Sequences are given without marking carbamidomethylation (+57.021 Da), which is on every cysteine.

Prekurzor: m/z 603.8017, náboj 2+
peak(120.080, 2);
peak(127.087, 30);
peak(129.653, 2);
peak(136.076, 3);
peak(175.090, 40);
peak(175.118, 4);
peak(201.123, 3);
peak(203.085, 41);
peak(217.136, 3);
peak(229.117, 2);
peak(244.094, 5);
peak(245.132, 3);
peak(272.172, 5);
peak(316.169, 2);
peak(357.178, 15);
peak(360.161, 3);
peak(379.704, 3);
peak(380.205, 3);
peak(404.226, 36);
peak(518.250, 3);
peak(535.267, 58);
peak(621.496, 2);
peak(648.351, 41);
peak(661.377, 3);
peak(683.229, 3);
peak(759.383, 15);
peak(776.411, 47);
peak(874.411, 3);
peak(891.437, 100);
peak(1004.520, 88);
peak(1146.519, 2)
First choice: AMLDQLMGTAR
Est. probability: 99%
Other candidates: n/a
Chemical formula: C49H87N15O16S2; Explained intensity: 90%; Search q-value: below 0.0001; Observed mass: 1205.589 Da
Annotation:
mz,ion
175.118,y1
404.226,y4
535.267,y5
648.351,y6
776.411,y7
891.437,y8
1004.520,y9
203.085,b2
316.169,b3
759.383,y7-NH3
379.704,y7-H2O++
874.411,y8-NH3
175.090,a2
201.123,LD-CO internal
217.136,ML-CO internal
229.117,LD internal
244.094,DQ internal
245.132,ML internal
357.178,LDQ internal
360.161,MLD internal

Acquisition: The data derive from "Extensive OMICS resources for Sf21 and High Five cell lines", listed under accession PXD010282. The study's record names Spodoptera frugiperda and Trichoplusia ni. Recorded for this sample: strain: High Five; material: cells; extract: tryptic peptides, high pH reversed-phase prefractionated; method: MaxQuant Andromeda peak list, HCD FTMS. Proteolysis was carried out with trypsin. Processing: isotope clusters collapsed and converted to charge 1; other peaks left as measured.